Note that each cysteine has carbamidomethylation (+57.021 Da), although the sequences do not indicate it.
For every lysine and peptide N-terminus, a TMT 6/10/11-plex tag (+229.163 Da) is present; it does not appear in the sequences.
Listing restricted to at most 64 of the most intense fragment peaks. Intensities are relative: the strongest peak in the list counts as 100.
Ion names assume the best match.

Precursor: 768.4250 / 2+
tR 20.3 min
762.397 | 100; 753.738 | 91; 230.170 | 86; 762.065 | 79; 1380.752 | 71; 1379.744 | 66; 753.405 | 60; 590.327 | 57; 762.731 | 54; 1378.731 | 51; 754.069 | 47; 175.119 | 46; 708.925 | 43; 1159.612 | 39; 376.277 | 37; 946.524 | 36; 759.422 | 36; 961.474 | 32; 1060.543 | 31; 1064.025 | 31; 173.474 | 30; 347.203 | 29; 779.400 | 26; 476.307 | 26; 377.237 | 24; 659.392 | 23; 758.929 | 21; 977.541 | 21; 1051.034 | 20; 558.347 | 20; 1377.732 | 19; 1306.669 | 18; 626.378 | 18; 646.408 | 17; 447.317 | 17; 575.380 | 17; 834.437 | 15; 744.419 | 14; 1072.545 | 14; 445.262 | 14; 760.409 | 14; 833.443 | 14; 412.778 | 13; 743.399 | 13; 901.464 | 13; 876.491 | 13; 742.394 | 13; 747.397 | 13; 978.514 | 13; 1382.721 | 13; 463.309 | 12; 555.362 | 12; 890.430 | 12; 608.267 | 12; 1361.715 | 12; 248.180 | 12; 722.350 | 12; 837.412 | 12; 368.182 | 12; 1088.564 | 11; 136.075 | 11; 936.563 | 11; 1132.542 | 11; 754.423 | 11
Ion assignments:
* 175.119 = y1
* 230.170 = tag ion
* 377.237 = b1
* 476.307 = b2
* 575.380 = b3
* 590.327 = y6
* 646.408 = b4
* 759.422 = precursor-H2O++
* 890.430 = y9
* 946.524 = b7
* 961.474 = y10
* 1060.543 = y11
* 1159.612 = y12
* 1361.715 = b12
Suggested sequence: FVVAANDAGSISR (99%)
Mods: only the fixed ones
Elemental formula: C64[13C]4H111N18[15N]O21
Explained intensity: 26%
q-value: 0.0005
From protein: SAM-dependent MTase RsmB/NOP-type domain-containing protein (CHLRE_03g179860v5, A0A2K3DXQ0)
Species: Chlamydomonas reinhardtii
Order not shown by the fragments: A5-D7, A8-S12

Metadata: Origin (species): Chlamydomonas reinhardtii. The sample: material: extracellular vesicles from culture medium. Proteins were digested with trypsin. Tandem mass spectra were obtained on Orbitrap Fusion by means of HCD fragmentation.